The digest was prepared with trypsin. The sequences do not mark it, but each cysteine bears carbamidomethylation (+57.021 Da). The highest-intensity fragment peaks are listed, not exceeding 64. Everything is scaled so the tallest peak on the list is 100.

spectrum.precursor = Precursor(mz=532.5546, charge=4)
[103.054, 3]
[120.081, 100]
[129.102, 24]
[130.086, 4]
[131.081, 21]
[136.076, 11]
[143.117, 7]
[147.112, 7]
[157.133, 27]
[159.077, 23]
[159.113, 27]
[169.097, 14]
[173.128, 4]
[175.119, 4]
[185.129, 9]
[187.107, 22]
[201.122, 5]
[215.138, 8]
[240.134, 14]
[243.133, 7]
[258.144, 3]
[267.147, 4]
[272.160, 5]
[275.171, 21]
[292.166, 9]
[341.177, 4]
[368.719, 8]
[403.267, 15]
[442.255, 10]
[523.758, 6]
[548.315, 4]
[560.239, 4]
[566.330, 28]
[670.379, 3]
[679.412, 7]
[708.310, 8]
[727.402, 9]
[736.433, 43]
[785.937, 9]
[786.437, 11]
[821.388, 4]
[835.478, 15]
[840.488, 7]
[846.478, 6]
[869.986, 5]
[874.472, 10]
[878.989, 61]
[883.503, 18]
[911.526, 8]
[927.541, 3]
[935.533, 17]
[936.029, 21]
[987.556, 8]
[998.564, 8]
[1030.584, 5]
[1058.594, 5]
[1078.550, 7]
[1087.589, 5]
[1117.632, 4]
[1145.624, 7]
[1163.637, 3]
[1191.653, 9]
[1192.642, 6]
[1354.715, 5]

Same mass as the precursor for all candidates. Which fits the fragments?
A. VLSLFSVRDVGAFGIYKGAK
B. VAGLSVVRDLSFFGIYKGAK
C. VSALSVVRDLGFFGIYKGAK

Select C (VSALSVVRDLGFFGIYKGAK). Matched ions (b and y): 9 for A, 10 for B and 16 for C.

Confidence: 0.99
Fragment assignments: immonium F at 120.081, y16++ at 878.989, y7+ at 736.433, y5+ at 566.330, AL-CO internal at 157.133, a2+ at 159.113, y1-H2O+ at 129.102, SA internal at 159.077, b2+ at 187.107, SA-CO internal at 131.081, y3+ at 275.171, y17++ 13C at 936.029, y8+ at 883.503, y17++ at 935.533, y15++ at 835.478, y4+ at 403.267, b2-H2O+ at 169.097, b3-H2O+ at 240.134, y14++ 13C at 786.437, immonium Y at 136.076, y8++ at 442.255, y13-H2O++ at 727.402, y14++ at 785.937, YK internal at 292.166, AL internal at 185.129, y7++ at 368.719, y6+ at 679.412, y1+ at 147.112, y2-NH3+ at 201.122, SAL internal at 272.160, y10+ at 1087.589, y16-H2O++ at 869.986, y1-NH3+ at 130.086, b3+ at 258.144